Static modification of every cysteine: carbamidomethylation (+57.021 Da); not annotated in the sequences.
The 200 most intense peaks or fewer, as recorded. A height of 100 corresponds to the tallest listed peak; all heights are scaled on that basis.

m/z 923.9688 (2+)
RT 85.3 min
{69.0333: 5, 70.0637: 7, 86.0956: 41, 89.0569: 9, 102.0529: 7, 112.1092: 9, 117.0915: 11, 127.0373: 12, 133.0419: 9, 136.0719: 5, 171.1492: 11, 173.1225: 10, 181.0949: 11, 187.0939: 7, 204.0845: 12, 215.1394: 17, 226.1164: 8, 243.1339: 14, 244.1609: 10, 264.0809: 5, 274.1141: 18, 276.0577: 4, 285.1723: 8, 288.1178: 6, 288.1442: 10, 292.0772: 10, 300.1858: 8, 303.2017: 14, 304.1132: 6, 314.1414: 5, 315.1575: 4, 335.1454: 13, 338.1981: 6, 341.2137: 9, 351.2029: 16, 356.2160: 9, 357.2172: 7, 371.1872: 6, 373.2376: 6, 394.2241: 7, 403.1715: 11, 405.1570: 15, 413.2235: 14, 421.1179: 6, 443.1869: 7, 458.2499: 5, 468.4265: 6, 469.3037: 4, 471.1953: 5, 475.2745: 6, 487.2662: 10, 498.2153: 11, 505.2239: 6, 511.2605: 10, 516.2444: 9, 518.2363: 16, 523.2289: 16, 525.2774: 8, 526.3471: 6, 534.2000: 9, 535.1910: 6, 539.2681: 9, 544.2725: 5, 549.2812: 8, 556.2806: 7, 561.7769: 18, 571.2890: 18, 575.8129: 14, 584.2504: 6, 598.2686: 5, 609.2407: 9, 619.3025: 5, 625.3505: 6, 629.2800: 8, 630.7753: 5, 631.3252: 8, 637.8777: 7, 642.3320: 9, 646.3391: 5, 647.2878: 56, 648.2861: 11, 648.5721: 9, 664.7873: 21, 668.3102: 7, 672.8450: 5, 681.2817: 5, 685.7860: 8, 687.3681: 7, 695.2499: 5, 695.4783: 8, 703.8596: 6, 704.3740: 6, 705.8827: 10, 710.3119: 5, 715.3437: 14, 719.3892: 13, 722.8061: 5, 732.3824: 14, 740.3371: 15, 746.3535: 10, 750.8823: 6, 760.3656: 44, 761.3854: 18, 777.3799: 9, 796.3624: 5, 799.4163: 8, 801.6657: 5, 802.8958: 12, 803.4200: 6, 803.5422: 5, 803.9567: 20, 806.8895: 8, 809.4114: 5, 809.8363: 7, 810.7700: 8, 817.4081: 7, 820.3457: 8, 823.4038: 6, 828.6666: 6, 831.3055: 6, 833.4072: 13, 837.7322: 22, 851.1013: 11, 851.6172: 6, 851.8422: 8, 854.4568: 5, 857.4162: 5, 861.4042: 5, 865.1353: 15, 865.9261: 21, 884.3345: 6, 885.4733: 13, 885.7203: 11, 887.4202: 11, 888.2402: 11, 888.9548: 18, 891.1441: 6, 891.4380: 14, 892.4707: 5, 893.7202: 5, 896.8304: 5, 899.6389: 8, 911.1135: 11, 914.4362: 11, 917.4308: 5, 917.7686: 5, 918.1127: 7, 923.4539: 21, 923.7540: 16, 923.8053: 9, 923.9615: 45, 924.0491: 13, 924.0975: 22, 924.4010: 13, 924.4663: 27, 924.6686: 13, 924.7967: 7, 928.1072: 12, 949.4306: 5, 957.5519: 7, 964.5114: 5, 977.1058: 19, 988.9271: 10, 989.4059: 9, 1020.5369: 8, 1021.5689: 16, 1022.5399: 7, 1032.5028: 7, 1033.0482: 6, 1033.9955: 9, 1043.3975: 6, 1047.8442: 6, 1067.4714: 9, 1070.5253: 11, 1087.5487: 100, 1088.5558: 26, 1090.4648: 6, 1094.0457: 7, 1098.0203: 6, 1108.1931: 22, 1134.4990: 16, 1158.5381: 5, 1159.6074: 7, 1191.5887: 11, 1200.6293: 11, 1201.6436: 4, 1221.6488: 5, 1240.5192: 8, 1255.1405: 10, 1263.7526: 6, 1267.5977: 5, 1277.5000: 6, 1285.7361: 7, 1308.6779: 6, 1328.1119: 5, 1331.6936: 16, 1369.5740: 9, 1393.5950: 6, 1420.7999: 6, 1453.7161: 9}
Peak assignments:
- immonium P, 70.06
- immonium L/I, 86.10
- immonium E, 102.05
- immonium C(cam), 133.04
- a2, 215.14
- b2, 243.13
- y2, 335.15
- b3, 356.22
- ICM internal, 405.16
- b4, 516.24
- EICM internal, 534.20
- y10^2+, 544.27
- y4, 549.28
- b5-18, 629.28
- b5, 647.29
- b5 isotope, 648.29
- y6, 719.39
- y13^2+, 746.35
- b6, 760.37
- y14^2+, 802.90
- b7, 857.42
- y8, 891.44
- precursor^2+, 923.96
- y10-17, 1070.53
- y10, 1087.55
- y10 isotope, 1088.56
- y11, 1200.63
- y12, 1331.69
Leading candidate: IEICMLPVGDGITLCR (99%)
Modifications: only the fixed ones | Elemental formula: C78H135N21O24S3 | Calculated monoisotopic mass: 1845.9151 Da | Mass error: +4.3 ppm | Share of listed intensity explained: 26% | Protein: Caffeoyl-CoA O-methyltransferase (L484_027504, W9S8U4) | Position in protein: 229-244

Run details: Organism: Morus alba. The sample was digested using trypsin. Fragment spectra were generated by CID and measured on 6550 iFunnel Q-TOF LC/MS.